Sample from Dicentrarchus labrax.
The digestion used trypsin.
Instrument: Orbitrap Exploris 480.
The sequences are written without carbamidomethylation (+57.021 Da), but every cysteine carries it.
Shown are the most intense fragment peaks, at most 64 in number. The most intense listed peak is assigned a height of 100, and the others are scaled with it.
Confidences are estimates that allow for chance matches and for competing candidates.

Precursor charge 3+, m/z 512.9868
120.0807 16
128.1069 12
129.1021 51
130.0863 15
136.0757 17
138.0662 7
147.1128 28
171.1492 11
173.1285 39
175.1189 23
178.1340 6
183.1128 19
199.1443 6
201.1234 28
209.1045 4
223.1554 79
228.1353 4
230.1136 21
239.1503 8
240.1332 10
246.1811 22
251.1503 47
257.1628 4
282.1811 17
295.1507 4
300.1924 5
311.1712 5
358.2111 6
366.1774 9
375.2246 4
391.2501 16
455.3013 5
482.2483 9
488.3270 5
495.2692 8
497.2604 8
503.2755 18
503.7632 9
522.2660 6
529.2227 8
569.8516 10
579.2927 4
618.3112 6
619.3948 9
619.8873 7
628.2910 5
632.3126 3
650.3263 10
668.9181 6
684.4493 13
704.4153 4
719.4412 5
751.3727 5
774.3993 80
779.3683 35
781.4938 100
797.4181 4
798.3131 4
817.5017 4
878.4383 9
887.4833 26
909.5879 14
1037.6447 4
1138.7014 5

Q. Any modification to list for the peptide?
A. No, none.

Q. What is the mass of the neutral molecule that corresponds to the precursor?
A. The m/z less the proton mass (1.00728), all multiplied by 3, is 1535.939 Da.

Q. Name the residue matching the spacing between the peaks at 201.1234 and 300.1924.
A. The separation is 99.0690, consistent with valine (V) at residue mass 99.0684.

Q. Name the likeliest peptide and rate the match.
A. VTVVTQKPPVVTLR, near certain, 99%

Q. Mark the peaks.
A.
  173.1285 a2
  175.1189 y1
  183.1128 b2-H2O
  201.1234 b2
  282.1811 b3-H2O
  300.1924 b3
  358.2111 int. TQK
  391.2501 y7²⁺
  455.3013 y8²⁺
  488.3270 y4
  569.8516 y10²⁺
  619.3948 y11²⁺
  668.9181 y12²⁺
  684.4493 y6
  719.4412 y13²⁺
  781.4938 y7
  909.5879 y8
  1037.6447 y9
  1138.7014 y10